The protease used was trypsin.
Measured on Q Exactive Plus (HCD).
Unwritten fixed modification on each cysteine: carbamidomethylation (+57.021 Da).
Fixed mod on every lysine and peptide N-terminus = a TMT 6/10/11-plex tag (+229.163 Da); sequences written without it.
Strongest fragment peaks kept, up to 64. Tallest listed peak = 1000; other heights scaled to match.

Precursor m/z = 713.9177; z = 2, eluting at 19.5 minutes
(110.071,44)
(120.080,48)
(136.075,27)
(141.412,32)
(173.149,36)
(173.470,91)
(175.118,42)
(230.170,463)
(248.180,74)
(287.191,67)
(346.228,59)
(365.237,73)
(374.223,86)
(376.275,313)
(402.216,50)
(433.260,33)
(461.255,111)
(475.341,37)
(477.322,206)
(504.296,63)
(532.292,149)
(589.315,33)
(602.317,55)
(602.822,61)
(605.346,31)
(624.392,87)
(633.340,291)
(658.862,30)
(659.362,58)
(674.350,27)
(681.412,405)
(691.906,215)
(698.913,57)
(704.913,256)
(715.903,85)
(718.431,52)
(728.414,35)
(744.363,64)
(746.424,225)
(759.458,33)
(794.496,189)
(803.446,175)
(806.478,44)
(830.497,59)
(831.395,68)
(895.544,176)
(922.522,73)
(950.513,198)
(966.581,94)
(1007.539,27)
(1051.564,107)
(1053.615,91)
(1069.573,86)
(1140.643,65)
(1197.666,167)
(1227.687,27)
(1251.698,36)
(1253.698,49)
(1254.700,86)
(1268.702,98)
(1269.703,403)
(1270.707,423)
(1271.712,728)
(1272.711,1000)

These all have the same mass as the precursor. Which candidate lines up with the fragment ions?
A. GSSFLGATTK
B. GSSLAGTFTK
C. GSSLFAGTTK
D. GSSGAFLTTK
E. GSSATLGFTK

Option E, GSSATLGFTK. How many b and y ions match? 10 for A, 12 for B, 10 for C, 11 for D and 18 for E.

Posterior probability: 99%
Fragment assignments:
mz,ion
120.080,imm(F)
230.170,intact tag
287.191,b1
346.228,a2
374.223,b2
376.275,y1
433.260,a3
461.255,b3
477.322,y2
504.296,a4
532.292,b4
605.346,a5
624.392,y3
633.340,b5
681.412,y4
704.913,precursor-H2O²⁺
718.431,a6
728.414,b6-H2O
746.424,b6
794.496,y5
803.446,b7
895.544,y6
922.522,a8
950.513,b8
966.581,y7
1051.564,b9
1053.615,y8
1140.643,y9